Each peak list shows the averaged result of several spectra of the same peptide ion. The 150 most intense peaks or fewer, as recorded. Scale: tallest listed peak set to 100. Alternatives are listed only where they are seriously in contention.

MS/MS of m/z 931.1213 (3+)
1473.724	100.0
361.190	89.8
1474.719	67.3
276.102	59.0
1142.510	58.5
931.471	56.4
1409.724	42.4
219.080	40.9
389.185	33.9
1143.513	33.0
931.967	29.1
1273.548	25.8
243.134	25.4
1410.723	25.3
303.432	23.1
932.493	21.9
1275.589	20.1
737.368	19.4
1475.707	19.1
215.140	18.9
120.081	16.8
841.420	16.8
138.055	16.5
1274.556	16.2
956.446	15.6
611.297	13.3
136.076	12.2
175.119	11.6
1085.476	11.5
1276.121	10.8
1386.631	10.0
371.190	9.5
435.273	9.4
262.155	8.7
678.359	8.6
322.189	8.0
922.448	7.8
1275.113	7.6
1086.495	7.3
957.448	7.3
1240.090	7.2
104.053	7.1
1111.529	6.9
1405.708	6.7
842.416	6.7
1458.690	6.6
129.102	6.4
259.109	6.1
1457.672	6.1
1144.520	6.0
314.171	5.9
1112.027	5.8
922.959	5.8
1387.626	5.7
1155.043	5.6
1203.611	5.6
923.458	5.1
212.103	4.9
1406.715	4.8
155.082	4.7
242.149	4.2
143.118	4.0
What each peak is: 104.05: immonium M, 120.08: immonium F, 136.08: immonium Y, 175.12: y1, 215.14: a2, 242.15: internal-AGL, 243.13: b2, 314.17: b3, 322.19: y2, 371.19: b4, 435.27: y3, 611.30: b11++, 678.36: y5, 841.42: y6, 842.42: y6 isotope, 956.45: y7, 957.45: y7 isotope, 1085.48: y8, 1086.50: y8 isotope, 1142.51: y9, 1143.51: y9 isotope, 1144.52: y9 2nd isotope, 1273.55: y10, 1274.56: y10 isotope, 1275.11: y22++, 1386.63: y11, 1387.63: y11 isotope, 1405.71: b13, 1406.72: b13 isotope, 1457.67: y12, 1458.69: y12 isotope
Leading candidate: IEAGLSTYEKELALMGEDYQDIFR (99%)
Modified residues: none
Calculated mass: 2790.3422 Da
Residues whose order the peaks leave open: I1-E2, L5-E11, Q20-D21

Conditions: Biological source: Escherichia coli. Acquired with HCD fragmentation.